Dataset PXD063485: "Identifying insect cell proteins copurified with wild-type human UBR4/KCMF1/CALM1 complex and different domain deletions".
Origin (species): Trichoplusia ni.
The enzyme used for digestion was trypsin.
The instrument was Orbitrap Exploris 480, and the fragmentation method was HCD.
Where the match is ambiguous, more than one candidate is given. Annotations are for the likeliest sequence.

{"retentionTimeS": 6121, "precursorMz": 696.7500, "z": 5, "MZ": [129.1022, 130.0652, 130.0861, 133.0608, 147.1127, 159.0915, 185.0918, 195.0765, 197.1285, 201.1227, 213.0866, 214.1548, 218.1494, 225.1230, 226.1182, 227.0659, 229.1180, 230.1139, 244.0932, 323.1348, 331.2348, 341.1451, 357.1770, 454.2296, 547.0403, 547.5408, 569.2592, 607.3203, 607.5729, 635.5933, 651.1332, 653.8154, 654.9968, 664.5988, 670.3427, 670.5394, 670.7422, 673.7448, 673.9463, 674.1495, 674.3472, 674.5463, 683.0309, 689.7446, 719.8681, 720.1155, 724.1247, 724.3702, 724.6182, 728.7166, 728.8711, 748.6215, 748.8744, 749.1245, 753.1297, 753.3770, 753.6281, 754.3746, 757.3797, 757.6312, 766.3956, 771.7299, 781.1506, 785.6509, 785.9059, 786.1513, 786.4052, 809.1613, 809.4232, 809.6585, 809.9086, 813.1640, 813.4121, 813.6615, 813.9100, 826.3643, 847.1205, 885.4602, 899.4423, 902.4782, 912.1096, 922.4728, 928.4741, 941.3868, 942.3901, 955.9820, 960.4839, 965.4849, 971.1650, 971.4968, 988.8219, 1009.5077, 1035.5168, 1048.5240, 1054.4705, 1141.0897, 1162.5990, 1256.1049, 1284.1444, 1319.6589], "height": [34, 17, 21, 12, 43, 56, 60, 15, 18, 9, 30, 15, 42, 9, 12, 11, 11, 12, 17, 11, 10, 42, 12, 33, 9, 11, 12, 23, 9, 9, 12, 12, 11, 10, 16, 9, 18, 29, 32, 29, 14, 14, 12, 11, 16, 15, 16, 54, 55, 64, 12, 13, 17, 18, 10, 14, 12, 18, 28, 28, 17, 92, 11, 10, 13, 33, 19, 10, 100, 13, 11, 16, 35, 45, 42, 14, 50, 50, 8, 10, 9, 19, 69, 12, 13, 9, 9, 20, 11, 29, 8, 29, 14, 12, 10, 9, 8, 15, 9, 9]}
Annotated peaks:
129.1022,y1-H2O
130.0861,y1-NH3
147.1127,y1
159.0915,immonium W
185.0918,a2
195.0765,b2-H2O
201.1227,y2-NH3
213.0866,b2
218.1494,y2
226.1182,PQ internal
229.1180,LD internal
244.0932,DQ internal
323.1348,b3-H2O
331.2348,y3
341.1451,b3
357.1770,QLD internal
454.2296,b4
569.2592,b5
653.8154,y10++
673.7448,y28^5
673.9463,y28^5 M+1
674.1495,y28^5 M+2
674.3472,y28^5 M+3
683.0309,y17+++
728.7166,y18+++
757.3797,y6-NH3
771.7299,y19+++
809.4232,y20+++
826.3643,b7
847.1205,y21+++
885.4602,y22+++
902.4782,y15++
928.4741,y23+++
941.3868,b8
942.3901,b8 M+1
971.1650,y24+++
971.4968,y24+++ M+1
1009.5077,y25+++
1054.4705,b9
Best hit: DPQLDQEDLLEHSRAILTVSERC(cam)EQWLAK
Chance of being right: 99%
Alternative assignments: none
Modified residues: carbamidomethylation on C23 | Calculated mass: 3478.7151 Da | Mass error: -0.4 ppm | Taxon: Trichoplusia ni | Stretches of unproven order: S13-R14, A15-V19, S20-W26